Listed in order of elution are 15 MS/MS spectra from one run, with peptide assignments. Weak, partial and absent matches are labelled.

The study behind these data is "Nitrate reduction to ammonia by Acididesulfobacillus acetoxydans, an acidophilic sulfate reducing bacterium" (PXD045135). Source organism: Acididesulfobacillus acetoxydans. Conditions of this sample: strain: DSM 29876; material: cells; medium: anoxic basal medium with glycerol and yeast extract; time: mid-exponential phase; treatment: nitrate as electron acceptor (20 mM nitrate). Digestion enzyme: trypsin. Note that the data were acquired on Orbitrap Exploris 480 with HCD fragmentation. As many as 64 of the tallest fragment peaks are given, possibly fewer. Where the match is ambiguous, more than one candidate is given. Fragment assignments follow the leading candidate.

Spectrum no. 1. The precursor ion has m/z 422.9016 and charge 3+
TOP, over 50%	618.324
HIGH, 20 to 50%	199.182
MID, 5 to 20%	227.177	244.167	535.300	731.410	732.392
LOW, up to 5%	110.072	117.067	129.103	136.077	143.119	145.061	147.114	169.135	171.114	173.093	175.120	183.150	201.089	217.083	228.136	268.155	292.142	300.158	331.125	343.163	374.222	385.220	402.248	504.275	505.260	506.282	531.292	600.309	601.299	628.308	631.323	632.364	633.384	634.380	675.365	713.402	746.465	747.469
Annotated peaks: b7 732.392; y2 244.167; y5 535.300; y1-H2O 129.103; imm(H) 110.072; y5++ 268.155; imm(Y) 136.077; a2 173.093; y1 147.114; b3 300.158; b2 201.089
Peptide: AEVVYAVPGHPK, probability 0.90
Another precursor seems to contribute: LISENLR, 2+, precursor 422.75. Ions: y1 175.120; b2 227.177; y3 402.248; y4 531.292; y5 618.324; y6 731.410

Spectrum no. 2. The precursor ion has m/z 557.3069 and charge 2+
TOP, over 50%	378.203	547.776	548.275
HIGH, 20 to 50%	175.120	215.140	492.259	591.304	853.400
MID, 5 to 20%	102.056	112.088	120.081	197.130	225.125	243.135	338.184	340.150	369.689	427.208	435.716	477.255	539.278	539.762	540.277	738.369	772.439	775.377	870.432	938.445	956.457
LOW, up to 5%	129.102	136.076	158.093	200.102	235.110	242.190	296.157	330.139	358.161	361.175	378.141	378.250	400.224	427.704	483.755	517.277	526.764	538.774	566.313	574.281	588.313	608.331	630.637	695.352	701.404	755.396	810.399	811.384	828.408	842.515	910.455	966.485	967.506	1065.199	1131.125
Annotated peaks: y8-NH3++ 378.203; y1 175.120; y8 772.439; imm(R-NH3) 112.088; y6 588.313; y1-NH3 158.093; y5 517.277; y7 701.404; y3-NH3 330.139
Peptide: AAAQALAGLGDR, probability 0.70
Another precursor seems to contribute: ELDFNRYR, 2+, precursor 556.78. Ions: b2 243.135; y2 338.184; b3 358.161; y4 608.331; y5 755.396; b6 775.377; y6 870.432; b7 938.445

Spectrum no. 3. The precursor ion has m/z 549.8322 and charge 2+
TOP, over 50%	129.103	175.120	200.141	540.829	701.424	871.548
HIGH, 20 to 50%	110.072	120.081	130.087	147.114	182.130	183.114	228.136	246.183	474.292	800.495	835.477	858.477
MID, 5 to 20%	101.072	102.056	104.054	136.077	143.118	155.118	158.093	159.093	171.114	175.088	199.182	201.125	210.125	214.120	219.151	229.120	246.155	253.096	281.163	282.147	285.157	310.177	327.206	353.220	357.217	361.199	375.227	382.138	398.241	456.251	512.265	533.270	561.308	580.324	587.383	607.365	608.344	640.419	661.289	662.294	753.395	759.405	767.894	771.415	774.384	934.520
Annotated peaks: y6 701.424; y1-H2O 129.103; precursor-H2O++ 540.829; a2 200.141; y1 147.114; y2 246.183; y4 474.292; b8-H2O 835.477; b2 228.136; y7 800.495; y1-NH3 130.087; a1 101.072; int(VA-CO) 143.118; int(NIVE) 456.251; y5 587.383; int(VE-CO) 201.125; y3 375.227; y3-H2O 357.217; int(VN) 214.120; b3-NH3 282.147; int(AVN) 285.157; int(VNI) 327.206; int(VA) 171.114; int(VE) 229.120; b2-H2O 210.125; b6-H2O 607.365; b6-NH3 608.344; b3-H2O 281.163; b4 398.241; imm(E) 102.056
Peptide: QVAVNIVEVK, probability 0.99

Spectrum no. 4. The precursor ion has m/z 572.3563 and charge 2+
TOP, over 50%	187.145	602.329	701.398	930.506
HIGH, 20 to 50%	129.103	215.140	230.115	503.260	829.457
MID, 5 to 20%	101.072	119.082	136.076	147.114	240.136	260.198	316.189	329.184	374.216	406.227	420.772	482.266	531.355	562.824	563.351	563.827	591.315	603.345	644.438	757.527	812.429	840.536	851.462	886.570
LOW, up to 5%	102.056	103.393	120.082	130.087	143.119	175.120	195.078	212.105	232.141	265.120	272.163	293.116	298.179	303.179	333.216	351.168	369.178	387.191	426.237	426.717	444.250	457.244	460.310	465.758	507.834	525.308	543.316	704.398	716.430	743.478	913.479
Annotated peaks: y1-H2O 129.103; y8 886.570; b2-H2O 240.136; y7 757.527; y6 644.438; y5 531.355; precursor-H2O++ 563.351; y1 147.114; y2 260.198; b4-H2O 482.266; b3-H2O 369.178; y9++ 507.834; b3 387.191; b5-H2O++ 298.179; y4 460.310; a1 102.056; y1-NH3 130.087
Peptide: EKELIATVLK, probability 0.90
Another precursor seems to contribute: TITQVVEAAGR, 2+, precursor 572.82. Ions: y1 175.120; b2 215.140; y2 232.141; y3 303.179; b3 316.189; y4 374.216; b4 444.250; y5 503.260; b5 543.316; y6 602.329; y7 701.398; y8 829.457; y9 930.506

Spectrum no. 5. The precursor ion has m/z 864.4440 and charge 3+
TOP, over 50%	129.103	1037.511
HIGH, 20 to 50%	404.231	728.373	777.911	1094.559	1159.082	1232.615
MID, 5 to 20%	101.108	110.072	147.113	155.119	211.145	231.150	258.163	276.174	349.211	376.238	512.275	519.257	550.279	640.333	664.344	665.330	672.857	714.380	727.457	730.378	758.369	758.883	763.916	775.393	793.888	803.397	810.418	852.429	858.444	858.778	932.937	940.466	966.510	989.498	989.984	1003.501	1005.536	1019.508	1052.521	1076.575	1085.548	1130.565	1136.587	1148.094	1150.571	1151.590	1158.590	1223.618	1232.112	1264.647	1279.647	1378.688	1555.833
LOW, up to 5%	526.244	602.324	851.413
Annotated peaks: y8 1037.511; y1-H2O 129.103; y18++ 1094.559; y20++ isotope 1159.082; y21++ isotope 1232.615; b13++ 728.373; b4 404.231; b14++ 777.911; y20++ 1158.590; precursor-NH3+++ 858.778; y21++ 1232.112; b12++ 664.344; b9 1005.536; imm(H) 110.072; y9 1136.587; y6 803.397; y13++ 793.888; b10 1076.575; y5 640.333; a4 376.238; y4 512.275; y11 1378.688; y15++ 932.937; y8++ 519.257; y3 349.211; y12++ 758.369; y21-NH3++ 1223.618; b2 276.174; y18-H2O++ 1085.548; y1 147.113; y8-H2O 1019.508; b7 727.457; y7 940.466; y10 1264.647; y16++ 989.498; a1 101.108; precursor-H2O+++ 858.444; int(PL) 211.145; b2-H2O 258.163; y14++ 851.413; int(PLLYD) 602.324; int(PHYQ) 526.244
Peptide: KFGAPLLYDAHNQVPHYQYTTK, probability 0.99

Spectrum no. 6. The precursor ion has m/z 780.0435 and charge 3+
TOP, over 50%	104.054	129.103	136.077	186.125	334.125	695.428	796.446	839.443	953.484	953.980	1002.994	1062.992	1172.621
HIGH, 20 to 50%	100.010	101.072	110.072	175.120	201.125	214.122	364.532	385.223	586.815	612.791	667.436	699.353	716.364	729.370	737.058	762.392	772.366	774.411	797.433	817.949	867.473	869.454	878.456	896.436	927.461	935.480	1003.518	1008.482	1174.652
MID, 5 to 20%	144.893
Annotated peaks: y1-H2O 129.103; y11 1172.621; imm(Y) 136.077; y17++ isotope 953.980; b2 334.125; y7 796.446; y18++ 1002.994; y17++ 953.484; imm(M) 104.054; imm(H) 110.072; y16++ 896.436; y11++ 586.815; y8 867.473
Peptide: M(ox)WVNDYNNLPAHAPFGGYKK, probability 0.90

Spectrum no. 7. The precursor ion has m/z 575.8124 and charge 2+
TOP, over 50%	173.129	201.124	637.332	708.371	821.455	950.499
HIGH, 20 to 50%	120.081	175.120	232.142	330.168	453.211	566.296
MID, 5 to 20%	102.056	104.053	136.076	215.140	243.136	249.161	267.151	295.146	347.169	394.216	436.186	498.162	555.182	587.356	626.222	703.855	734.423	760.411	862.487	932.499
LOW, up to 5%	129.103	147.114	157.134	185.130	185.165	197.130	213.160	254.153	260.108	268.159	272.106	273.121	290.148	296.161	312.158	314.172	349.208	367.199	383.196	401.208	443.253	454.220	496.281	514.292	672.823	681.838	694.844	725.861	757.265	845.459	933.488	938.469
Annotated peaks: a2 173.129; y6 708.371; y5 637.332; y8 950.499; y7 821.455; b2 201.124; b3 330.168; y1 175.120; y4 566.296; y3 453.211; imm(Y) 136.076; int(LE-CO) 215.140; int(LE) 243.136; imm(E) 102.056; y3-NH3 436.186; b4 443.253; b5 514.292; int(ELA) 314.172; b3-H2O 312.158; int(ELA-H2O) 296.161; b5-H2O 496.281; int(LA-CO) 157.134; y2 290.148; y2-NH3 273.121; int(LA) 185.130
Peptide: SLELAAIYDR, probability 0.99

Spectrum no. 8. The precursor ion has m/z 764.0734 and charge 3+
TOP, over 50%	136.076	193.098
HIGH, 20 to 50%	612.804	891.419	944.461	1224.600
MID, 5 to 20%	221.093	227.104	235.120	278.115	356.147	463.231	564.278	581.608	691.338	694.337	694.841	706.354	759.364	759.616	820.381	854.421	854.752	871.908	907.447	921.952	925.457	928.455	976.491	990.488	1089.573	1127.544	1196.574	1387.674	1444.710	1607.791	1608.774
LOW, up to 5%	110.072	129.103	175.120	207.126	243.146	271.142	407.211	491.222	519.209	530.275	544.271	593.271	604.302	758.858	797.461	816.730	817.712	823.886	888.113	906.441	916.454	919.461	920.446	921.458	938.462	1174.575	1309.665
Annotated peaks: imm(Y) 136.076; y1 175.120; b5 530.275
Peptide: VIETSKEYLPEISSALSGNPR, probability 0.60; SMREHLRFSVAVWHTFTGK via the M+1 peak, probability 0.15
Another precursor seems to contribute: GYGGGVIGRYTDLPEEYPHVAEFHTMR, 4+, precursor 763.62. Ions: b2 221.093; b3 278.115; b6 491.222; y5 691.338; y6 820.381; y7 891.419; y8 990.488; y9 1127.544; b12 1196.574; y10 1224.600

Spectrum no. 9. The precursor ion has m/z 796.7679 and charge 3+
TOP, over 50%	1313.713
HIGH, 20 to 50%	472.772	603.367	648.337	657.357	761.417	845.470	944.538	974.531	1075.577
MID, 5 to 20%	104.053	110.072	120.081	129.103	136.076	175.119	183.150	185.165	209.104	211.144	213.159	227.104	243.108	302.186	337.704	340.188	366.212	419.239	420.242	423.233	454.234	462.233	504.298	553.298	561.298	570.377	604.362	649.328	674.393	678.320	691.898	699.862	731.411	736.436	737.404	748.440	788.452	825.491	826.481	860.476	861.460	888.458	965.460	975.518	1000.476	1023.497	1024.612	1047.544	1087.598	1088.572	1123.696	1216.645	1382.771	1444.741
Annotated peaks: y12 1313.713; b9 845.470; b10 944.538; y7 761.417; b11 1075.577; b10++ 472.772; b6 603.367; y6 648.337; y12++ 657.357; y9 974.531; b7++ 337.704; imm(M) 104.053; b5 504.298; b2 209.104; int(PE) 227.104; int(PELN) 454.234; int(VL-CO) 185.165; y10 1087.598; b8 731.411; y13 1444.741; b9++ 423.233; y1 175.119; y5 561.298; int(VL) 213.159; y11 1216.645; b7 674.393; b8++ 366.212; b6++ 302.186; int(AGN) 243.108; y8 860.476; imm(H) 110.072; y4 462.233; int(PELNV) 553.298; int(PEL) 340.188
Peptide: HAPVVVAGNVMPELNVLSVESAR, probability 0.99

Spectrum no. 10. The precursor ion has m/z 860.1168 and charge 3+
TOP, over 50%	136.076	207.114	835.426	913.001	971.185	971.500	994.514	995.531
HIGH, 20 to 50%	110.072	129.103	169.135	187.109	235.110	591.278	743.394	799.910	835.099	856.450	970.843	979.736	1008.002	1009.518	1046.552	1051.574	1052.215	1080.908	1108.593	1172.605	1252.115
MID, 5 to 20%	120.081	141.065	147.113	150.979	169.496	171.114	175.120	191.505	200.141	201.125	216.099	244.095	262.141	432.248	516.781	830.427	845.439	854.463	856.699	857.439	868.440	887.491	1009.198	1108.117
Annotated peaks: a2 207.114; y18++ 994.514; imm(Y) 136.076; y17++ 913.001; y1-H2O 129.103; y16++ 856.450; b2 235.110; y21++ 1172.605; b5 591.278; y15++ 799.910; y1 147.113; y9 887.491; y2 262.141; y4 432.248
Peptide: AYENLYIIRPDLDDEALAAAVDK, probability 0.90

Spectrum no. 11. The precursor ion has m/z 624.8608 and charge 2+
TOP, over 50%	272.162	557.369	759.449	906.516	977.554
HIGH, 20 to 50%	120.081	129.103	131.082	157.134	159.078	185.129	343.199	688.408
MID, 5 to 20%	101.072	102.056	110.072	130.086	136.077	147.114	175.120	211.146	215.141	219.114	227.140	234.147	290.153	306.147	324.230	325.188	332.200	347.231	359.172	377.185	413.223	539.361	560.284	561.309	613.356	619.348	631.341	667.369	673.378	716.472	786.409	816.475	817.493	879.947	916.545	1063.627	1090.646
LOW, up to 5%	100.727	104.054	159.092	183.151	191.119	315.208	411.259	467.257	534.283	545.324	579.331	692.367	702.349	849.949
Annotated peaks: y5 557.369; y9 977.554; y8 906.516; b3 272.162; y7 759.449; y6 688.408; imm(F) 120.081; b2 159.078; b4 343.199; int(AI) 185.129; y1-H2O 129.103; int(AI-CO) 157.134; a2 131.082; int(PLL) 324.230; y2 234.147; y3 347.231; int(PL) 211.146; int(AF) 219.114; y10 1090.646; int(AFA) 290.153; b4-H2O 325.188; y1 147.114; b6 561.309; int(IAF) 332.200; y1-NH3 130.086; int(AMPL) 413.223; y5-H2O 539.361; imm(M) 104.054; int(AF-CO) 191.119; int(PL-CO) 183.151
Peptide: SAIAFAMPLLSK, probability 0.99

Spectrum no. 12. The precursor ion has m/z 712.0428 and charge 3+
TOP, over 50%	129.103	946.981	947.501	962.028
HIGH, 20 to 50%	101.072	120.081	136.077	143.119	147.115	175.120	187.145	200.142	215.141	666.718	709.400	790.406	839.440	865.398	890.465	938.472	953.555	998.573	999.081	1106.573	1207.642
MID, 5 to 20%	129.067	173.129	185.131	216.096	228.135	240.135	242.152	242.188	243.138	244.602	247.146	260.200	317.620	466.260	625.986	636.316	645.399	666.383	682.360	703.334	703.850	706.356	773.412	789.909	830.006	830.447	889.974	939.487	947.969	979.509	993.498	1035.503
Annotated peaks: y1-H2O 129.103; y16++ 946.981; y14++ 839.440; y16-NH3++ 938.472; y7 865.398; y10 1207.642; a2 101.072; y1 147.115; y9 1106.573; b3 242.152; y15++ 889.974; y13++ 789.909; y8 993.498; y2 260.200; precursor-NH3+++ 706.356; y14-H2O++ 830.447; b2 129.067; y2-H2O 242.188
Peptide: AGINTVEELTLKTEEDMIK, probability 0.99

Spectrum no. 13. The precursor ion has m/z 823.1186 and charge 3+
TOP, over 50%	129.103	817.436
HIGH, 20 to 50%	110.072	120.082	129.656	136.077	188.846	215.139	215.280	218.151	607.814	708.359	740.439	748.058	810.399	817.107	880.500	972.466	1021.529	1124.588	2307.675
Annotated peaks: y1-H2O 129.103; precursor-NH3+++ 817.436; y8 972.466; imm(Y) 136.077; y6 708.359; precursor-H2O+++ 817.107; b7 740.439; y2 218.151; b16++ 880.500; y10++ 607.814; int(TL) 215.139
Peptide: ARTALQVLADTLNKYTPEYTAK, probability 0.60

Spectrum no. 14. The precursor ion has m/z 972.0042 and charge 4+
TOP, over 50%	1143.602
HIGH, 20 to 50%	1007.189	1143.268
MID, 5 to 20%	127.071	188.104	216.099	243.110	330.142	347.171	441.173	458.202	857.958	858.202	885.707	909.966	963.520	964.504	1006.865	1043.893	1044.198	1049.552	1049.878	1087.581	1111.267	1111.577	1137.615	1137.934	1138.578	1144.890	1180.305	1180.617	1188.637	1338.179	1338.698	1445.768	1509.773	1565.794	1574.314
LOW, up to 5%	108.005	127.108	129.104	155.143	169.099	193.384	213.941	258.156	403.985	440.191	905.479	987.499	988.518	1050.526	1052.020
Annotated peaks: y32+++ isotope 1143.602; y32+++ 1143.268; b2 216.099; y29+++ isotope 1049.878; b4 458.202; y28+++ 1006.865; y28++ 1509.773; b4-NH3 441.173; y26++ 1445.768; y21++ 1188.637; y29+++ 1049.552; b3 330.142; y24++ 1338.179; a2 188.104; y17++ 905.479; b4-H2O 440.191; y4++ 258.156
Peptide: NTNQPALQGASQALDQFKYEIANQLGVQLGGDRPSR, probability 0.90

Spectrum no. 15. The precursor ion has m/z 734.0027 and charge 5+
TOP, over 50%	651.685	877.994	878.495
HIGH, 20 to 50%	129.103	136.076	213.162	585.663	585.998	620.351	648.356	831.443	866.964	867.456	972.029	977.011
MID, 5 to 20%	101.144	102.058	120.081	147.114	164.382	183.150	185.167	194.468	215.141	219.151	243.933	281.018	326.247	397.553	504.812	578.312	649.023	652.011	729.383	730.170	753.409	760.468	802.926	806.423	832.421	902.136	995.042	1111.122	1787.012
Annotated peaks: y15++ 866.964; y17++ 972.029; y14++ 831.443; y1-H2O 129.103; y17+++ 648.356; b2 213.162; imm(Y) 136.076; a2 185.167; y1 147.114; imm(F) 120.081; y13++ 802.926; y15+++ 578.312; b3 326.247
Peptide: VILPM(ox)HYKPDEAVTLPIAGVDDFLQHFTQVKK, probability 0.60